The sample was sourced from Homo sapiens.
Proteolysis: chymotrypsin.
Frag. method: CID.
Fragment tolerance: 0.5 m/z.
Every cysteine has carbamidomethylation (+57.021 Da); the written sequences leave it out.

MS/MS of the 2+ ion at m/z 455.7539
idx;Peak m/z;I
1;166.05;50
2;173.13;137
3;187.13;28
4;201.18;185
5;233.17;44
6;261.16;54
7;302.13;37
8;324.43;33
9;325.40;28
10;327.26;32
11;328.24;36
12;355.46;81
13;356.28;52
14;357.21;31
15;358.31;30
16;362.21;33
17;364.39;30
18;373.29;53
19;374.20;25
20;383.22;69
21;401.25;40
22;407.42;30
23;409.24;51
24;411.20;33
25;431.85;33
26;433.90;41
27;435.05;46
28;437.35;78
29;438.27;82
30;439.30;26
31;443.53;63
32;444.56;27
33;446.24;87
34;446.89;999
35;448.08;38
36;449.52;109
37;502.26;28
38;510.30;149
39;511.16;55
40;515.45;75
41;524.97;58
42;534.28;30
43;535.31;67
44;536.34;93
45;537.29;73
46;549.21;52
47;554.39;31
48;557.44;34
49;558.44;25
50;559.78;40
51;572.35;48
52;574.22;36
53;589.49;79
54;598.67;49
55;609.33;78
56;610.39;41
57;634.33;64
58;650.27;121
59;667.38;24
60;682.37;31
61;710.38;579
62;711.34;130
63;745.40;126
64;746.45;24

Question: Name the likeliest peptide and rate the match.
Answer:
1. TVTVTSRF	near certain, 99%

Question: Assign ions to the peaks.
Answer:
- 166.05: y1
- 409.24: y3
- 510.30: y4
- 609.33: y5
- 710.38: y6
- 201.18: b2
- 302.13: b3
- 401.25: b4
- 502.26: b5
- 745.40: b7
- 383.22: b4-H2O
- 173.13: a2
- 446.89: p-H2O(2+)
- 511.16: y4 M+1
- 610.39: y5 M+1
- 711.34: y6 M+1
- 746.45: b7 M+1

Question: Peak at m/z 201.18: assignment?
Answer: Ion: b2. m/z: 201.18. Corresponds to the first 2 residues (TV), charge 1+.

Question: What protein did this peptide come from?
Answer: Nectin-2 (NECTIN2, Q92692), residues 216 to 223.